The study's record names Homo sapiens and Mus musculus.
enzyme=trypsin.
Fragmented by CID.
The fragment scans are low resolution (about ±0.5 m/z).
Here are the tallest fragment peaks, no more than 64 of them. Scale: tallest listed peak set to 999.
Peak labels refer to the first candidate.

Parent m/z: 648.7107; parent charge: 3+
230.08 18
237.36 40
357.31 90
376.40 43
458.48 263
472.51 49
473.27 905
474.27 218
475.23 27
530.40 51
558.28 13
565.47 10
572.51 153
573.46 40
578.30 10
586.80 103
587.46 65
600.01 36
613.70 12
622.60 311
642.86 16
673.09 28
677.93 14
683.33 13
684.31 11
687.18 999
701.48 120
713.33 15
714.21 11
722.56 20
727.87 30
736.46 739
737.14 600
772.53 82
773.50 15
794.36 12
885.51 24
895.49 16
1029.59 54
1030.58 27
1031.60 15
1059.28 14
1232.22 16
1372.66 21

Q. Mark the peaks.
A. 237.36 (y(2)^2), 357.31 (b(4)^2), 376.40 (y(1)), 458.48 (b(6)^2), 473.27 (y(2)), 474.27 (y(2) 13C), 530.40 (b(8)^2), 572.51 (y(3)), 573.46 (y(3) 13C), 586.80 (b(9)^2), 622.60 (b(10)^2), 687.18 (b(11)^2), 701.48 (y(4)), 736.46 (b(12)^2), 772.53 (y(5)), 773.50 (y(5) 13C), 885.51 (y(6)), 1029.59 (y(8)), 1030.58 (y(8) 13C), 1372.66 (b(11))

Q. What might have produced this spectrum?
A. (tmt)-RLVDSDGSLAEVPK(tmt)
ID confidence: confident, 99%

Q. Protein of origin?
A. Metalloreductase STEAP3 (Steap3, Q8CI59, Mus musculus), residues 13 to 26.

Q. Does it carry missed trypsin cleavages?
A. After R1; 1 in total.